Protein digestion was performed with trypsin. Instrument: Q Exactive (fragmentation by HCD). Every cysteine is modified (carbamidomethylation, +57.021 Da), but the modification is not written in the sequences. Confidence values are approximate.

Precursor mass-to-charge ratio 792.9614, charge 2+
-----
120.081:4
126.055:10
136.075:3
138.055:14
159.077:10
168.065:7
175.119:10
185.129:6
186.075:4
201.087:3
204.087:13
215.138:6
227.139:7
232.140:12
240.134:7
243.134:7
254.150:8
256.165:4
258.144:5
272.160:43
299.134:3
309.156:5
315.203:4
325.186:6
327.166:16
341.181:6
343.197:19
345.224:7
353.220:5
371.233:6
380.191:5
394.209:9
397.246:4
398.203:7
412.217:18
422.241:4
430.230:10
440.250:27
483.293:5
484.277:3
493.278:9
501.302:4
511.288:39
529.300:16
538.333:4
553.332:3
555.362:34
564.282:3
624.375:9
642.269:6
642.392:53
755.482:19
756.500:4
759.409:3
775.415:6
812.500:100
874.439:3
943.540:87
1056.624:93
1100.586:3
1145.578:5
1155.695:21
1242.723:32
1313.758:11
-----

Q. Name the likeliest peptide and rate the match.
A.
1) SALASVIMGLSPILGR: 0.99

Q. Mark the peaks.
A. 159.077: b2; 175.119: y1; 185.129: AL internal; 232.140: y2; 240.134: ASV-18 internal; 254.150: b3-18; 256.165: ALA internal; 258.144: ASV internal; 272.160: b3; 315.203: a4; 325.186: b4-18; 343.197: b4; 345.224: y3; 412.217: b5-18; 430.230: b5; 501.302: a6; 511.288: b6-18; 529.300: b6; 538.333: y5-17; 555.362: y5; 624.375: b7-18; 755.482: y7; 812.500: y8; 943.540: b10; 1056.624: y10; 1155.695: y11; 1242.723: y12; 1313.758: y13

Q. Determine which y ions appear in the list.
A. y1, y2, y3, y5, y7, y8, y10, y11, y12 and y13.

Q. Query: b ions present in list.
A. b2, b3, b4, b5, b6 and b10.

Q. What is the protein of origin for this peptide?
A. Protein phosphatase PP2A regulatory subunit A (PSYICH_LOCUS15437, A0A9P0D5U4), residues 345 to 360.